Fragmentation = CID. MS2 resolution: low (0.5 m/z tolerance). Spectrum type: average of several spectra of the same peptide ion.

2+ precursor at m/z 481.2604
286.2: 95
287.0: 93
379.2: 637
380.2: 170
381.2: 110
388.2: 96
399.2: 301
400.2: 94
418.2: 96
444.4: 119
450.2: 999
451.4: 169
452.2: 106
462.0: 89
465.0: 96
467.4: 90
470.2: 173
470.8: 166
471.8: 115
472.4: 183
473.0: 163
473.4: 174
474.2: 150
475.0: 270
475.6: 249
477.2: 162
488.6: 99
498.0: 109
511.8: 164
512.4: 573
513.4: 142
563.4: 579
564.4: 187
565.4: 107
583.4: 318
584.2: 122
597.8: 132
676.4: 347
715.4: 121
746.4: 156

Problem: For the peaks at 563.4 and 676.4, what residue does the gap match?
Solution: The spacing of 113.0 matches leucine or isoleucine (L/I), whose residue mass is 113.1.

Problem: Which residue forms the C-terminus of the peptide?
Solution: Arginine (R)

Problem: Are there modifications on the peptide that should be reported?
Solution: Yes. Modification list: oxidation on M8.

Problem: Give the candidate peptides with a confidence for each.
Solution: ADVLIAGM[+15.9949]R - firm, 99%

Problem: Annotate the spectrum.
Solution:
b3: 286.2
y3: 379.2
y3 M+1: 380.2
y7++: 388.2
b4: 399.2
b4 M+1: 400.2
y4: 450.2
y4 M+1: 451.4
p-H2O++: 472.4
b5: 512.4
b5 M+1: 513.4
y5: 563.4
y5 M+1: 564.4
b6: 583.4
y6: 676.4

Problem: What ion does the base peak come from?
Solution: m/z 450.2 is identified as y4, representing the last 4 residues (AGMR), charge 1+.

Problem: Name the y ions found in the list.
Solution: y3, y4, y5, y6 and y7.

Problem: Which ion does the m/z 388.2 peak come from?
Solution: m/z: 388.2 | Ion: y7++ | Description: the last 7 residues (VLIAGMR), charge 2+